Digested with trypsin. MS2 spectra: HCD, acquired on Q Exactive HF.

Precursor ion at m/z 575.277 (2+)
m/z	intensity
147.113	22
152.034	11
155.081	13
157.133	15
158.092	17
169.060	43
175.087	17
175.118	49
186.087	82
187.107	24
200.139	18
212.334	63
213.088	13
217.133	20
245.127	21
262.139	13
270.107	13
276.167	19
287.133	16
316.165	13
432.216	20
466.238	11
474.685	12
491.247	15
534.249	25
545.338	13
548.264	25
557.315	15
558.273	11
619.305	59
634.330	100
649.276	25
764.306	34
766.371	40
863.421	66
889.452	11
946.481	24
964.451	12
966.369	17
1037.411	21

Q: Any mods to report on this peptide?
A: Negative.

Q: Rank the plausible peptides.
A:
#1 GQTPFAGTQDK, probable, 90%

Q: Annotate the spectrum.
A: y1 (147.113) | a2 (158.092) | b2-NH3 (169.060) | b2 (186.087) | PF-CO internal (217.133) | PF internal (245.127) | y2 (262.139) | b3-NH3 (270.107) | b3 (287.133) | PFA internal (316.165) | y8²⁺ (432.216) | y4 (491.247) | y5 (548.264) | y6 (619.305) | y7 (766.371) | y8 (863.421)